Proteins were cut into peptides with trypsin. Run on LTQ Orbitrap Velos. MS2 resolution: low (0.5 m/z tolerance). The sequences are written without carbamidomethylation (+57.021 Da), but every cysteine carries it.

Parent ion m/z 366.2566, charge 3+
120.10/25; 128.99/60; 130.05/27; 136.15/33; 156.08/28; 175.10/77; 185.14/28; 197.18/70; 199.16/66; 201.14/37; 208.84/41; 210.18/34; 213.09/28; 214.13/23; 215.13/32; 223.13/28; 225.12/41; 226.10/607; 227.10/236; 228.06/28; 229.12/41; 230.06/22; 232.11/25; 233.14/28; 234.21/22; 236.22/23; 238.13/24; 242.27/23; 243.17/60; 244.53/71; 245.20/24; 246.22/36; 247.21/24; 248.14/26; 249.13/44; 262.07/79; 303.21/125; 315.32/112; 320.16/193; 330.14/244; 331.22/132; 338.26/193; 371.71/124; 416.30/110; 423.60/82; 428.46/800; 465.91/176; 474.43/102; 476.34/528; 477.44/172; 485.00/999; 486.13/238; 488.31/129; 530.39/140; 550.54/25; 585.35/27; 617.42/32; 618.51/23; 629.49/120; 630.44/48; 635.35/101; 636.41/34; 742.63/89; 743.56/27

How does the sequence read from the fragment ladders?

The precursor m/z of 366.2566 at charge 3+ translates to a neutral mass of 1095.748 Da.

In the y series, reading runs from the C-terminus and begins at water plus a proton (19.018):
y1 175.10: +156.08 = R
y2 303.21: +128.11 = K/Q
y3 416.30: +113.09 = L/I
y4 530.39: +114.09 = N
y5 629.49: +99.10 = V
y6 742.63: +113.14 = L/I
Mass difference, last y ion to MH+: 354.13 = residues left unassigned

These singly charged ions give only part of the sequence: <gap 354.13>LVNL(K/Q)R. L = Leu or Ile.

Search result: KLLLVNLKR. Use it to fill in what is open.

354.13 Da is KLL, whose residues add up to 354.263.
Calculated mass 1095.749 Da; observed 1095.748 Da.

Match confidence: 99%
Fragment ions: y1 175.10, b4-H2O 2+ or b4-NH3 2+ 226.10, b2 242.27, y2 303.21, y5 2+ 315.32, b3-NH3 338.26, y6 2+ 371.71, y3 416.30, y7 2+ 428.46, y8 2+ 485.00, y4 530.39, y5 629.49, y5 13C 630.44, y6 742.63, y6 13C 743.56